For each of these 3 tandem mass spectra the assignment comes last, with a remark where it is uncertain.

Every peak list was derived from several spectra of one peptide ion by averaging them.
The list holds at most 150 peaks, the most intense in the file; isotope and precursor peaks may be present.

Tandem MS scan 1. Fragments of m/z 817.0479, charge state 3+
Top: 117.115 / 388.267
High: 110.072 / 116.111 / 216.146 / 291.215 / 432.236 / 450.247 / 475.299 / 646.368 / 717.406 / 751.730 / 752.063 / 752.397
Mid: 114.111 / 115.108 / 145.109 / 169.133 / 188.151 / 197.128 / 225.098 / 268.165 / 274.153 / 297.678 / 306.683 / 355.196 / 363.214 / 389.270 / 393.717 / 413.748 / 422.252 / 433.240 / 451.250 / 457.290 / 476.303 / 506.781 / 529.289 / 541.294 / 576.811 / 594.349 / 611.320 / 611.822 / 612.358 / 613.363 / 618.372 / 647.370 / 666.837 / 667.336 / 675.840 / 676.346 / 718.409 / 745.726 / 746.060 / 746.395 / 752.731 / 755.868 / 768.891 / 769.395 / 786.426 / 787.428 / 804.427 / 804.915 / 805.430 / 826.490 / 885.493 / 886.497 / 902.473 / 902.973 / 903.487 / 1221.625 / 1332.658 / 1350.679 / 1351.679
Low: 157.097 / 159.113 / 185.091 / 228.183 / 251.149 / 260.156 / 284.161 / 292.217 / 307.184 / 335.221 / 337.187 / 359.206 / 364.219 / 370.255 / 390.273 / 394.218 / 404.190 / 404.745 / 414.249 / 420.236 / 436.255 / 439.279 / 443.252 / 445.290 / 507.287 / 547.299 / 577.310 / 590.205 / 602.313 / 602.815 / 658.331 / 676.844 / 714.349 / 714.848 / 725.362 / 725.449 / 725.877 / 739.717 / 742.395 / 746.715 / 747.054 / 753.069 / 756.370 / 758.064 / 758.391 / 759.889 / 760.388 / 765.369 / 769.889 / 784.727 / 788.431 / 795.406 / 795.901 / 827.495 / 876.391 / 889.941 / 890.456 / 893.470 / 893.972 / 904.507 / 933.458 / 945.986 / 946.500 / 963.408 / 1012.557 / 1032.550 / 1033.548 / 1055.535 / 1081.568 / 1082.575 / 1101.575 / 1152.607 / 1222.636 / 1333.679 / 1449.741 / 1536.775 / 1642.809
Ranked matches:
1. [iTRAQ4plex]-AFSPVASVES[Phospho]AS[Phospho]GETLHSPK[iTRAQ4plex] (very likely)
2. [iTRAQ4plex]-AFSPVAS[Phospho]VESAS[Phospho]GETLHSPK[iTRAQ4plex] (long shot)
Backbone bonds with an ion: 14 of 19
Fragment assignments for the leading candidate:
110.072,imm(H)
114.111,reporter
115.108,reporter
116.111,reporter
117.115,reporter
145.109,tag ion
157.097,int(SP-CO)
169.133,int(PV-CO)
185.091,int(SP)
188.151,a1
197.128,int(PV)
216.146,b1
225.098,int(HS)
251.149,int(LH)
268.165,int(PVA)
284.161,int(SPV)
291.215,y1
292.217,y1 13C
297.678,y4-H2O^2+
306.683,y4^2+
307.184,y4^2+ 13C
335.221,a2
355.196,int(SPVA)
363.214,b2
364.219,b2 13C
370.255,y2-H2O
388.267,y2
389.270,y2 13C
390.273,y2 13C2
404.745,y6-H2O^2+
413.748,y6^2+
414.249,y6^2+ 13C
422.252,a3
432.236,b3-H2O
433.240,b3-H2O 13C
450.247,b3
451.250,b3 13C
457.290,y3-H2O
475.299,y3
476.303,y3 13C
506.781,y8^2+
507.287,y8^2+ 13C
529.289,b4-H2O
541.294,y9-H3PO4^2+
547.299,b4
576.811,y10-H3PO4^2+
577.310,y10-H3PO4^2+ 13C
594.349,y4-H2O
612.358,y4
613.363,y4 13C
618.372,a5
646.368,b5
647.370,b5 13C
717.406,b6
718.409,b6 13C
725.449,y5
786.426,b7-H2O
787.428,b7-H2O 13C
788.431,b7-H2O 13C2
826.490,y6
827.495,y6 13C
885.493,b8-H2O
886.497,b8-H2O 13C
1012.557,y8
1032.550,b9
1033.548,b9 13C
1081.568,y9-H3PO4
1082.575,y9-H3PO4 13C
1101.575,b10-H3PO4
1152.607,y10-H3PO4

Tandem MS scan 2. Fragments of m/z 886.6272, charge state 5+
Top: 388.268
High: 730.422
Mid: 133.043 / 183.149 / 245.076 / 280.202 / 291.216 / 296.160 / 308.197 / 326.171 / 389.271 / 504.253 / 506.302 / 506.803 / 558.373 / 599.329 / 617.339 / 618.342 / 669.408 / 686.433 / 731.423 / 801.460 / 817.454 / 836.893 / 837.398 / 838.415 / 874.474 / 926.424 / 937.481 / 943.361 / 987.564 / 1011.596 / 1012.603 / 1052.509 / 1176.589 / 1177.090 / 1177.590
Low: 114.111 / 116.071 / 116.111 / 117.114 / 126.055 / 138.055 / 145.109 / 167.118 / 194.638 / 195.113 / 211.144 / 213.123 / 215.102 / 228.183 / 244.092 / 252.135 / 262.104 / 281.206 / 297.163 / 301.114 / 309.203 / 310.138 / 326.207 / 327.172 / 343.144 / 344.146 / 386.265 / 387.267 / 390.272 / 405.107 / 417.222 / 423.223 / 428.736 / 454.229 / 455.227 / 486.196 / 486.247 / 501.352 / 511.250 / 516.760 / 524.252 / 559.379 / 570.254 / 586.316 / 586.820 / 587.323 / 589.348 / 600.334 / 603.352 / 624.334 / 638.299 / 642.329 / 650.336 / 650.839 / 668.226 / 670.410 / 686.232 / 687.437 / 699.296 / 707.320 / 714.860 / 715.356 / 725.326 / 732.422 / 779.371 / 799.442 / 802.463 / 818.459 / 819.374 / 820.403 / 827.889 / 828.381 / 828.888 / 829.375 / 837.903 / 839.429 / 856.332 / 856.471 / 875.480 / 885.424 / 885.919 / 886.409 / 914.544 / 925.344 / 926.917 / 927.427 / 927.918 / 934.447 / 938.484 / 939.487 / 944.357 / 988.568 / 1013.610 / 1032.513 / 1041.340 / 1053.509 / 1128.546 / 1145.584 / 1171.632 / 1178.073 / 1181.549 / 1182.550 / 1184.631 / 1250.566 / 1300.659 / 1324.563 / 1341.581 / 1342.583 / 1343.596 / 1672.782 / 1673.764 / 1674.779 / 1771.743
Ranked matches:
1. [iTRAQ4plex]-ASNSLISGLS[Phospho]QDEEDPPLPPTPMNSLVDEC[Carbamidomethyl]PLDQGLPK[iTRAQ4plex] (near certain)
Backbone bonds with an ion: 18 of 37
Fragment assignments:
114.111,reporter
116.111,reporter
117.114,reporter
133.043,imm(C(cam))
145.109,tag ion
167.118,int(PP-CO)
183.149,int(PL-CO)
194.638,y2^2+
195.113,int(PP)
211.144,int(PL)
215.102,int(VD)
244.092,int(QD)
245.076,int(DE)
291.216,y1
296.160,int(PPT)
297.163,int(PPT) 13C
301.114,int(DQG)
308.197,int(PPL)
309.203,int(PPL) 13C
310.138,int(DPP)
326.171,int(PLD)
327.172,int(PLD) 13C
343.144,int(PMN)
344.146,int(VDE)
388.268,y2
389.271,y2 13C
390.272,y2 13C2
405.107,int(DEC[Carbamidomethyl])
417.222,b3
423.223,int(DPPL)
454.229,int(PLDQ)
455.227,int(PLDQ) 13C
486.196,int(C[Carbamidomethyl]PLD)
486.247,b4-H2O
501.352,y3
504.253,b4
506.302,y8^2+
506.803,y8^2+ 13C
511.250,int(PLDQG)
524.252,int(PPTPM)
558.373,y4
559.379,y4 13C
586.316,y9^2+
586.820,y9^2+ 13C
587.323,y9^2+ 13C2
589.348,a5
599.329,b5-H2O
600.334,b5-H2O 13C
603.352,int(PPLPPT)
617.339,b5
618.342,b5 13C
624.334,int(PLDQGL)
638.299,int(PPTPMN)
642.329,y10-NH3^2+
669.408,y5-NH3
670.410,y5-NH3 13C
686.433,y5
687.437,y5 13C
730.422,b6
731.423,b6 13C
732.422,b6 13C2
799.442,b7-H2O
801.460,y6
802.463,y6 13C
817.454,b7
818.459,b7 13C
856.471,b8-H2O
874.474,b8
875.480,b8 13C
914.544,y7
987.564,b9
988.568,b9 13C
1011.596,y8
1012.603,y8 13C
1013.610,y8 13C2
1171.632,y9
1176.589,y20^2+
1177.090,y20^2+ 13C
1177.590,y20^2+ 13C2
1178.073,y20^2+ 13C3
1184.631,b11-H3PO4
1300.659,y10
1672.782,b15-H3PO4
1673.764,b15-H3PO4 13C
1674.779,b15-H3PO4 13C2

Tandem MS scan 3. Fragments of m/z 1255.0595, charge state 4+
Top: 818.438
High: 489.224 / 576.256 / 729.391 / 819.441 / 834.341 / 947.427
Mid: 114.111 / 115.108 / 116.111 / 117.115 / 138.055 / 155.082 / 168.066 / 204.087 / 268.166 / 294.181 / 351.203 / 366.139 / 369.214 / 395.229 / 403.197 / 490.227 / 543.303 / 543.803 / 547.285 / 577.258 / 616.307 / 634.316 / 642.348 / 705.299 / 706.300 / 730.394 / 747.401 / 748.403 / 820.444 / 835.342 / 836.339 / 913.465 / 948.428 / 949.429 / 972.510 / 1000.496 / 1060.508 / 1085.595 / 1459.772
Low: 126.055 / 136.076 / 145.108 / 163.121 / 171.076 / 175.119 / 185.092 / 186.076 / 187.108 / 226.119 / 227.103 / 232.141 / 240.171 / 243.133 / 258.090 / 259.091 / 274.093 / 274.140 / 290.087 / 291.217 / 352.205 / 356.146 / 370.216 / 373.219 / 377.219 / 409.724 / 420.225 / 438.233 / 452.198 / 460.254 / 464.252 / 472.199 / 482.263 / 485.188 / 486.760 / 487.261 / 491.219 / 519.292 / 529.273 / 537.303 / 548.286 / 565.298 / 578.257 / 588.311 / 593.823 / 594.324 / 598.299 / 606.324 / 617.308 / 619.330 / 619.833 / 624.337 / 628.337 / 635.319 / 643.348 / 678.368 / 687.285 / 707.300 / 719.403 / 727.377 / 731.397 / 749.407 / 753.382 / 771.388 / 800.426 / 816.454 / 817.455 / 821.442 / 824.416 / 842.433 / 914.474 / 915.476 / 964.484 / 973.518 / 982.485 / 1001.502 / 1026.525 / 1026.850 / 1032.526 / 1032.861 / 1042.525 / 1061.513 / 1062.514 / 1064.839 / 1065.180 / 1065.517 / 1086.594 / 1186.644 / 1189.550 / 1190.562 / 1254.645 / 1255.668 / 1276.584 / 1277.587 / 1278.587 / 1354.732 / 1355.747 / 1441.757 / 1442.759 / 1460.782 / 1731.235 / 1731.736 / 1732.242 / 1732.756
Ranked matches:
1. [iTRAQ4plex]-VESSSLAPGLTSVSPPVTSTTSAAS[Phospho]PEEEEESEDESEILEESPC[Carbamidomethyl]GR (toss-up)
2. [iTRAQ4plex]-VESSSLAPGLTSVSPPVTSTTSAASPEEEEES[Phospho]EDESEILEESPC[Carbamidomethyl]GR (long shot)
3. [iTRAQ4plex]-VESSSLAPGLTSVSPPVTS[Phospho]TTSAASPEEEEESEDESEILEESPC[Carbamidomethyl]GR (long shot)
4. [iTRAQ4plex]-VESSSLAPGLTSVSPPVTSTTS[Phospho]AASPEEEEESEDESEILEESPC[Carbamidomethyl]GR (long shot)
Fragment assignments for the leading candidate:
114.111,reporter
115.108,reporter
116.111,reporter
117.115,reporter
145.108,tag ion
155.082,int(PG)
175.119,y1
185.092,int(SP)
187.108,int(SV)
226.119,int(APG)
227.103,int(PE)
232.141,y2
243.133,int(EI)
258.090,int(PC[Carbamidomethyl])
259.091,int(EE)
268.166,int(PGL)
274.140,int(SVS)
294.181,int(PPV)
356.146,int(PEE)
369.214,int(SLAP)
370.216,int(SLAP) 13C
373.219,b2
395.229,int(PPVT)
460.254,b3
472.199,y4-NH3
482.263,int(PPVTS)
485.188,int(PEEE)
489.224,y4
490.227,y4 13C
519.292,a4
529.273,b4-H2O
547.285,b4
548.286,b4 13C
576.256,y5
577.258,y5 13C
578.257,y5 13C2
606.324,a5
616.307,b5-H2O
617.308,b5-H2O 13C
634.316,b5
635.319,b5 13C
687.285,y6-H2O
705.299,y6
706.300,y6 13C
707.300,y6 13C2
719.403,a6
729.391,b6-H2O
730.394,b6-H2O 13C
731.397,b6-H2O 13C2
747.401,b6
748.403,b6 13C
749.407,b6 13C2
800.426,b7-H2O
818.438,b7
819.441,b7 13C
820.444,b7 13C2
821.442,b7 13C3
834.341,y7
835.342,y7 13C
836.339,y7 13C2
947.427,y8
948.428,y8 13C
949.429,y8 13C2
972.510,b9
973.518,b9 13C
1060.508,y9
1061.513,y9 13C
1062.514,y9 13C2
1085.595,b10
1086.594,b10 13C
1186.644,b11
1189.550,y10
1190.562,y10 13C
1276.584,y11
1277.587,y11 13C
1278.587,y11 13C2
1354.732,b13-H2O
1355.747,b13-H2O 13C
1441.757,b14-H2O
1442.759,b14-H2O 13C
1459.772,b14
1460.782,b14 13C

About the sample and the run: Sample source (organism): Mus musculus. Peptide fragmentation: HCD.